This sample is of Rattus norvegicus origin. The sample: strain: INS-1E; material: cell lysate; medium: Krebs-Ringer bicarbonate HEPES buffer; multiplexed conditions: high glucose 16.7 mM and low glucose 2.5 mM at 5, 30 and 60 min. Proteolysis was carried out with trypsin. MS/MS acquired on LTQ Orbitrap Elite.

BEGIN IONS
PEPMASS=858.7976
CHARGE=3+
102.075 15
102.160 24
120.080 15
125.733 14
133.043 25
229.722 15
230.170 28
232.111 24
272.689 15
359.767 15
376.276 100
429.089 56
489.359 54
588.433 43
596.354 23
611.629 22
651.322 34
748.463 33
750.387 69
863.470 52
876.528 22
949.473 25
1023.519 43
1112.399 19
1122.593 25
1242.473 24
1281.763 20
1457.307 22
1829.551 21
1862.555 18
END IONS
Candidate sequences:
#1 (+229.16)-EYEVLC(+57.02)VSQFTLQC(+57.02)VLK(+229.16): 99%
Chemical formula: C110[13C]8H190N24[15N]2O33S2; Theoretical neutral mass: 2573.3639 Da; Precursor neutral mass: 2573.371 Da
Matched peaks: 376.276 is y1; 750.387 is b4; 489.359 is y2; 863.470 is b5; 588.433 is y3; 1023.519 is b6; 651.322 is b3; 748.463 is y4; 230.170 is intact tag; 1122.593 is b7; 133.043 is Imm-C(cam); 876.528 is y5; 120.080 is Imm-F